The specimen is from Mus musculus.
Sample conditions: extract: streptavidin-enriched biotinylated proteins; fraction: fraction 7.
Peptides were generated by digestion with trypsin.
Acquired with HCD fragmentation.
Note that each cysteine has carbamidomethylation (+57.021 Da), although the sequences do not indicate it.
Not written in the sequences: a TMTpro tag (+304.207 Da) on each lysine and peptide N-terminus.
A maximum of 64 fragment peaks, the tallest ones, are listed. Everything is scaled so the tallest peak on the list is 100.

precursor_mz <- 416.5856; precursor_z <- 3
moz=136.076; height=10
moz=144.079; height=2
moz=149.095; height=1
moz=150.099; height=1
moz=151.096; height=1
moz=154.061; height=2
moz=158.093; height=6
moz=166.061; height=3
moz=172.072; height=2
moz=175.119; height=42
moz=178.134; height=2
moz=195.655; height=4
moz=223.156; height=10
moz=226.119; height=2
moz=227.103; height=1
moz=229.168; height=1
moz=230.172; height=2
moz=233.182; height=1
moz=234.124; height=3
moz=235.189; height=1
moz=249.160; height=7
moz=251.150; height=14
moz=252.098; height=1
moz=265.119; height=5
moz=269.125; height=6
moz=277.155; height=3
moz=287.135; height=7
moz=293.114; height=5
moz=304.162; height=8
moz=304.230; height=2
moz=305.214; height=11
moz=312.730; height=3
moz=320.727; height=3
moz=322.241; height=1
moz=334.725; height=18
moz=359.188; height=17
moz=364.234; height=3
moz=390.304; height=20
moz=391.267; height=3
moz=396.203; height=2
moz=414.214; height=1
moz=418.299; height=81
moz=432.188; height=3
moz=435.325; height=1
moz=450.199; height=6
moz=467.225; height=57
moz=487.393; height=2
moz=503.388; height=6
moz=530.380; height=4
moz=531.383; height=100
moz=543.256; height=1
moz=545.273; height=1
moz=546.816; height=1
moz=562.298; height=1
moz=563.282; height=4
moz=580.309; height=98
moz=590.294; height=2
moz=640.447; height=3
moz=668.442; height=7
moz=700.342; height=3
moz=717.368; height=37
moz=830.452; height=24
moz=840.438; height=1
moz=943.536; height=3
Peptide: ILHLYER, probability 0.99
Mods: only the fixed ones
Elemental formula: C52[13C]7H95N13[15N]2O14
Calculated monoisotopic mass: 1246.7358 Da
Error: -0.7 ppm
Intensity explained: 91%
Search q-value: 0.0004
Neutral mass: 1246.735 Da
Specificity: one end was not made by the enzyme
Order not shown by the fragments: none
Peak assignments:
imm. Y 136.076
y1-NH3 158.093
y1 175.119
int(LH-CO) 223.156
int(LY-CO) 249.160
int(LH) 251.150
int(YE-CO) 265.119
int(LY) 277.155
y2-NH3 287.135
int(YE) 293.114
y2 304.162
whole tag 305.214
b3++ 334.725
y5++ 359.188
int(LHL) 364.234
a1 390.304
b4++ 391.267
int(HLY) 414.214
b1 418.299
y3-NH3 450.199
y3 467.225
a2 503.388
b2 531.383
int(HLYE) 543.256
y4-H2O 562.298
y4-NH3 563.282
y4 580.309
a3 640.447
b3 668.442
y5-NH3 700.342
y5 717.368
y6 830.452